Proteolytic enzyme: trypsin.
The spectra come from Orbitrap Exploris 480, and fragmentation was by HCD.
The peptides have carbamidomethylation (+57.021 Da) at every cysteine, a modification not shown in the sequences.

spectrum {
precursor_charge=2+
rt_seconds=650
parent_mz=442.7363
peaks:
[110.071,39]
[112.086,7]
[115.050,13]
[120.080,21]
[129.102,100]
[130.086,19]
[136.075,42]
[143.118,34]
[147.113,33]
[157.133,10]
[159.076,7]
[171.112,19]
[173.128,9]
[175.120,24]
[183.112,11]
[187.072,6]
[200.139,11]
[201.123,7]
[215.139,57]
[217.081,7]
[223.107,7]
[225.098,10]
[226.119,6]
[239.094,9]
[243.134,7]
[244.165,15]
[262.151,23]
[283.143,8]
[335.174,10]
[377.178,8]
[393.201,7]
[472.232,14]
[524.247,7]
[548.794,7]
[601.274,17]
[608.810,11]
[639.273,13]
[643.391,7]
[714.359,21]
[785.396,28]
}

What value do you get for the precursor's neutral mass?
Neutral mass = 2 × (m/z − 1.00728) = 883.458 Da.

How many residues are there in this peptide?
A total of 8 residues.

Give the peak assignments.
{"y_1 +K": 147.11, "y_3 +GM": 335.17, "y_4 +H": 472.23, "y_5 +E": 601.27, "y_6 +I": 714.36, "y_7 +A": 785.40, "y_7^2": 393.20, "b_2 +VA": 171.11, "y_1-H2O": 129.10, "y_1-NH3": 130.09, "a_2": 143.12, "immonium H": 110.07}

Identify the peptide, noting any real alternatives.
{"VAIEHGMK": "99%"}

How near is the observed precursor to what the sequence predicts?
The calculated value is m/z 442.7366, and the resulting error is -0.6 ppm.